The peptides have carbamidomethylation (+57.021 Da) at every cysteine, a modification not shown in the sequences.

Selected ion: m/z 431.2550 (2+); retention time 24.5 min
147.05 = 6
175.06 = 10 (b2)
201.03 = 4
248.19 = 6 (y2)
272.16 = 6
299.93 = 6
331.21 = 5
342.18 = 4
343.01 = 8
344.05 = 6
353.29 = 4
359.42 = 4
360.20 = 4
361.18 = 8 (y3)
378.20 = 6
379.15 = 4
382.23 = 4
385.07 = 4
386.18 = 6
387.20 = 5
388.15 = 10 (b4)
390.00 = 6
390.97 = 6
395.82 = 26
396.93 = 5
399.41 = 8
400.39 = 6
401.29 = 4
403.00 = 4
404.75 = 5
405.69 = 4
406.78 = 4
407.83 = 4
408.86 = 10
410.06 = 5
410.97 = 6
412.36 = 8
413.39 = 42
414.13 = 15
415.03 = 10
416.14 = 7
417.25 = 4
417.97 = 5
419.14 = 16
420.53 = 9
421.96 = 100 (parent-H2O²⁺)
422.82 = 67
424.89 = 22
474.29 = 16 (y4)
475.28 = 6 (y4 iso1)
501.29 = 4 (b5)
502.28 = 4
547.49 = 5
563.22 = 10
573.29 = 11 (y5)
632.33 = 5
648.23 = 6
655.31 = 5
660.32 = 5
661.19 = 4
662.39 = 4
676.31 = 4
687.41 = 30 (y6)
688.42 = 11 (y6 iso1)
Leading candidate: SSNVLLTK [near certain]
Modifications: none
Molecular formula: C37H68N10O13
Precursor error: -1.5 ppm

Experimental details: The proteins were cleaved with trypsin. MS2 fragmentation method: CID. Low-resolution MS/MS; allow 0.5 m/z on fragment masses.